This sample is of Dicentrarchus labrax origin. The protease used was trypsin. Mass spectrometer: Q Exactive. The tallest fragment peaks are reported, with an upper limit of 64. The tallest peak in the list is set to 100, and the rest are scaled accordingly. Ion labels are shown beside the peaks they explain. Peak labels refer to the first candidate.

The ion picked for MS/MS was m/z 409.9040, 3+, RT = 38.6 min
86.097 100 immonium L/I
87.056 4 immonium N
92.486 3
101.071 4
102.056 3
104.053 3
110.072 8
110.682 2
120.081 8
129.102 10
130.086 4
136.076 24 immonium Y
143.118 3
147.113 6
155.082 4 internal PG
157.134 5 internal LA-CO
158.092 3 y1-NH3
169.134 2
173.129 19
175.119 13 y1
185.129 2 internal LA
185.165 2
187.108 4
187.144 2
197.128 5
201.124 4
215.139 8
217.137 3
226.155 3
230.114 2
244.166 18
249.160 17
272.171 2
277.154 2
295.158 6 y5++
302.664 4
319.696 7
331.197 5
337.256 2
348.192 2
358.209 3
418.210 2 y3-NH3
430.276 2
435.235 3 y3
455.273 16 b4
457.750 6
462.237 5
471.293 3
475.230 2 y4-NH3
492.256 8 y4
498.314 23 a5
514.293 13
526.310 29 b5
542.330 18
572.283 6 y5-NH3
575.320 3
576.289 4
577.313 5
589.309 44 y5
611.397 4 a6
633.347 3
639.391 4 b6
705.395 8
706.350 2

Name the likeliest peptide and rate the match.
RLANALPGPYR
ID confidence: high, 99%
Not ruled out: none found

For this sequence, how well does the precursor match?
m/z calculated: 409.9034. Resulting error: +1.4 ppm.

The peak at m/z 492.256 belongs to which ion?
m/z 492.256 is y4: the last 4 residues (GPYR), charge 1+.

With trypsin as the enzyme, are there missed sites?
1, C-terminal to R1.

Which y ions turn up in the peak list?
y1, y3, y4 and y5.